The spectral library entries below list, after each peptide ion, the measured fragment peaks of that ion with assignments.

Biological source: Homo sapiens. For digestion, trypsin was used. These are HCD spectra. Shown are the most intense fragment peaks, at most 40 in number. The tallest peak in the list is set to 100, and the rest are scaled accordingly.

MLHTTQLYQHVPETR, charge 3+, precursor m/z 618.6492
1116.551[4.9] b9
1029.510[12.6] y8
872.433[11.4]
866.448[12.0] y7
829.392[8.8]
825.424[13.4] b7
779.351[8.8]
738.391[31.9] y6
736.880[8.5] y12^2+
730.330[65.2]
601.332[25.4] y5
581.302[4.9]
537.273[9.4] y13^3+
531.275[5.1]
519.238[9.6]
505.247[8.6]
502.263[100.0] y4
485.238[9.2] y4-NH3
410.139[11.5]
382.190[13.8] b3
276.167[41.6] y2
247.076[21.9]
239.114[11.1] internal HT
237.135[4.7] internal HV
230.113[8.7] internal TQ
221.449[25.4]
219.081[15.5]
217.137[18.0] a2
209.140[4.7] internal HV-CO
201.183[8.1]
175.120[15.3] y1
172.116[9.1]
136.076[53.5] imm Y
129.102[12.9]
121.122[4.6]
117.115[14.0]
114.111[5.3]
113.107[4.6]
110.072[93.4] imm H
101.072[9.7] imm Q
Assignment confidence: almost certain, 99%